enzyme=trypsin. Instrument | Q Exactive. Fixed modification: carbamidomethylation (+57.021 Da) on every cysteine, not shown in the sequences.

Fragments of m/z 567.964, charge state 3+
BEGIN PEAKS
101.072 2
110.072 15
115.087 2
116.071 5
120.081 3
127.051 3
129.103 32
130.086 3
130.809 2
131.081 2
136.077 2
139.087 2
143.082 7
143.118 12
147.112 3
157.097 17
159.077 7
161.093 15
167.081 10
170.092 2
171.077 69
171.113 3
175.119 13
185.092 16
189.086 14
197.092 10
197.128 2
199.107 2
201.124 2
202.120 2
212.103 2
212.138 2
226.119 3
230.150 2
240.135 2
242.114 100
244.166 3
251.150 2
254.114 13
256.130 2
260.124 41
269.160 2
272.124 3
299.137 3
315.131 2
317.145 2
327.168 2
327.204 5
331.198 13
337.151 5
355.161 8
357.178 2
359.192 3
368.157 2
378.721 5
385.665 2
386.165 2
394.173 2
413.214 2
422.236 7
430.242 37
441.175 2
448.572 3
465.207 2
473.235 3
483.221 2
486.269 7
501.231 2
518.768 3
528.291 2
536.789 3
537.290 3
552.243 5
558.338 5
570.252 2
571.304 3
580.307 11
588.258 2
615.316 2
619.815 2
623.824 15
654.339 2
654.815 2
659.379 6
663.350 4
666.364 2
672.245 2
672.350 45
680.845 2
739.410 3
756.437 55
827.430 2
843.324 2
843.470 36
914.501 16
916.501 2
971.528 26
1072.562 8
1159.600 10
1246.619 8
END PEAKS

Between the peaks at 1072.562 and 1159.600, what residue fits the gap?
The spacing of 87.038 matches serine (S), whose residue mass is 87.032.

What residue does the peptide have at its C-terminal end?
Arginine, i.e. R.

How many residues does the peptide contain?
Number of residues: 18.

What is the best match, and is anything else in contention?
TSAVPSSTGASPTKPSAR (confidence 0.99)

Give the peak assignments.
131.081,SA-CO internal
143.118,AV-CO internal
157.097,PS-CO internal
159.077,SA internal
161.093,a2+
167.081,PS-H2O internal
171.077,b2-H2O+
171.113,AV internal
175.119,y1+
185.092,PS internal
189.086,b2+
197.128,VP internal
199.107,PT internal
212.138,TK-H2O internal
230.150,TK internal
242.114,b3-H2O+
254.114,PSS-H2O internal
256.130,ASP internal
260.124,b3+
272.124,PSS internal
317.145,STGA internal
327.204,PTK internal
331.198,a4+
357.178,ASPT internal
359.192,b4+
378.721,y7++
413.214,y4-NH3+
422.236,y8++
430.242,y4+
486.269,y10++
501.231,PSSTGA internal
536.789,y11++
537.290,y11++ isotope
558.338,y5+
571.304,y12-H2O++
580.307,y12++
615.316,y13-NH3++
623.824,y13++
659.379,y6+
663.350,y14-H2O++
672.350,y14++
739.410,y7-NH3+
756.437,y7+
843.470,y8+
914.501,y9+
971.528,y10+
1072.562,y11+
1159.600,y12+
1246.619,y13+

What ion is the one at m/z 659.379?
At m/z 659.379: y6+, corresponding to the last 6 residues (TKPSAR), charge 1+.